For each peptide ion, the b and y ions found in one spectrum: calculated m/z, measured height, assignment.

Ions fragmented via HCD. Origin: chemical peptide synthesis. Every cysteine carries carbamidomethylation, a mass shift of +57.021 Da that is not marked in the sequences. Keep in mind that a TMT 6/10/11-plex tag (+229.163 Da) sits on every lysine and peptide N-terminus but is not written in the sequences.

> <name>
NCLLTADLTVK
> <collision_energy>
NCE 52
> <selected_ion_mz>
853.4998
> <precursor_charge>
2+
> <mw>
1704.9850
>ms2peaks
344.21:97 b1
376.28:30 y1
475.34:9 y2
504.24:100 b2
576.39:4 y3
617.33:32 b3
689.48:2 y4
730.41:11 b4
831.46:3 b5
1017.52:4 b7

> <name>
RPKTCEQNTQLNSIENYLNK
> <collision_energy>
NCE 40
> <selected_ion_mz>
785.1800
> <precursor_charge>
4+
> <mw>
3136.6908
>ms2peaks
376.28:88 y1
386.27:18 b1
490.32:100 y2
491.61:13 b8+++
525.29:16 b9+++
567.98:38 b10+++
603.40:66 y3
605.67:16 b11+++
615.86:6 b6++
643.68:26 b12+++
672.69:15 b13+++
679.88:13 b7++
736.91:23 b8++
766.47:26 y4
787.43:27 b9++
851.46:82 b10++
880.51:25 y5
908.00:25 b11++
965.02:49 b12++
1008.54:22 b13++
1009.55:28 y6
1129.60:11 b15++
1186.62:9 b16++

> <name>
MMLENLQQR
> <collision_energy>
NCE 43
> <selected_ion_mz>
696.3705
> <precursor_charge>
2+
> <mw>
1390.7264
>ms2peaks
175.12:100 y1
303.18:20 y2
361.21:93 b1
431.24:9 y3
492.25:86 b2
544.32:15 y4
605.34:54 b3
658.36:22 y5
734.38:71 b4
787.41:12 y6
848.42:50 b5
900.49:9 y7
1031.53:10 y8

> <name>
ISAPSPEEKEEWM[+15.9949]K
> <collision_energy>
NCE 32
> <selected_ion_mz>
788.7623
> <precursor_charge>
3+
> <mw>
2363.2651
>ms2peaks
343.25:91 b1
376.28:36 y1
430.29:68 b2
501.32:100 b3
523.31:7 y2
598.38:4 b4
662.87:16 y6++
685.41:39 b5
699.41:25 b9++
709.39:14 y3
727.39:18 y7++
763.93:38 b10++
828.45:64 b11++
838.43:11 y4
840.44:20 y9++
883.96:5 y10++
911.50:20 b7
921.49:27 b12++
932.48:48 y11++
967.48:7 y5
968.00:12 y12++
995.01:9 b13++
1011.52:39 y13++
1040.55:18 b8
1397.80:2 b9
1655.89:2 b11
1679.87:2 y9
1863.96:2 y11
1989.00:4 b13

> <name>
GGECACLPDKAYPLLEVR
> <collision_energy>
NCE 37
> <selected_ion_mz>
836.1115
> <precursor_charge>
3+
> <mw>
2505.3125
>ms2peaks
175.12:53 y1
274.19:100 y2
287.19:11 b1
344.21:8 b2
403.23:8 y3
445.26:8 y7++
473.26:21 b3
516.31:5 y4
629.40:8 y5
633.29:18 b4
659.41:76 y9++
704.32:26 b5
726.45:39 y6
765.45:32 y11++
773.89:18 b10++
809.41:32 b11++
821.99:3 y12++
864.35:42 b6
889.51:16 y7
890.94:39 b12++
939.47:3 b13++
960.55:13 y8
977.44:26 b7
996.01:11 b14++
1017.54:3 y15++
1052.55:5 b15++
1117.07:11 b16++
1166.61:8 b17++
1189.52:24 b9
1317.81:5 y9
1529.89:8 y11

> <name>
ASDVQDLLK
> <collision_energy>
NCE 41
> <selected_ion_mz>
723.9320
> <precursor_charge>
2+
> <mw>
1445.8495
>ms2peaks
301.21:26 b1
376.28:40 y1
388.24:12 b2
489.36:20 y2
503.27:100 b3
602.33:16 b4
602.44:25 y3
717.47:9 y4
730.39:12 b5
845.42:70 b6
944.60:6 y6
958.50:15 b7
1059.62:1 y7
1071.59:5 b8
1146.66:3 y8